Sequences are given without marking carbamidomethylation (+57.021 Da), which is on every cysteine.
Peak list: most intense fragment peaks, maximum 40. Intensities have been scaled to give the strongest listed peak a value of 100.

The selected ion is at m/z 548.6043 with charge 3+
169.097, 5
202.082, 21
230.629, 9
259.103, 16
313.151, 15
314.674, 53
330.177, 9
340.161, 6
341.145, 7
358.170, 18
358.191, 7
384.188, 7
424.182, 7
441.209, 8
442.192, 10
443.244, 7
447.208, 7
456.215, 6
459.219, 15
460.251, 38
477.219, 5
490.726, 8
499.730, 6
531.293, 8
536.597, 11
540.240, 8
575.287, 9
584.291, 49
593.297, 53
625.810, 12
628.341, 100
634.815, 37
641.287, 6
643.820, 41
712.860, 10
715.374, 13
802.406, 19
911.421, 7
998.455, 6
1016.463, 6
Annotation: [(460.251, "y4+"), (230.629, "y4++"), (531.293, "y5+ +A"), (628.341, "y6+ +P"), (314.674, "y6++"), (715.374, "y7+ +S"), (358.191, "y7++"), (802.406, "y8+ +S"), (593.297, "y12++"), (643.820, "y13++ +T"), (202.082, "b2+ +SN"), (259.103, "b3+ +G"), (358.170, "b4+ +V"), (459.219, "b5+ +T"), (1016.463, "b11+"), (584.291, "y12-H2O++"), (634.815, "y13-H2O++"), (712.860, "y15-H2O++"), (340.161, "b4-H2O+"), (341.145, "b4-NH3+"), (441.209, "b5-H2O+"), (442.192, "b5-NH3+"), (911.421, "b10-H2O+"), (998.455, "b11-H2O+"), (330.177, "a4+"), (169.097, "internal PA"), (384.188, "internal PGTQ")]
Candidate: SNGVTPGTQSSPAPSTR, probability 99%
Modified residues: none
Formula: C66H110N22O27
Theoretical neutral mass: 1642.7911 Da
Precursor error: -0.0 ppm
Explained intensity: 84%

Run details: The method of fragmentation was HCD. Material: synthetic peptides.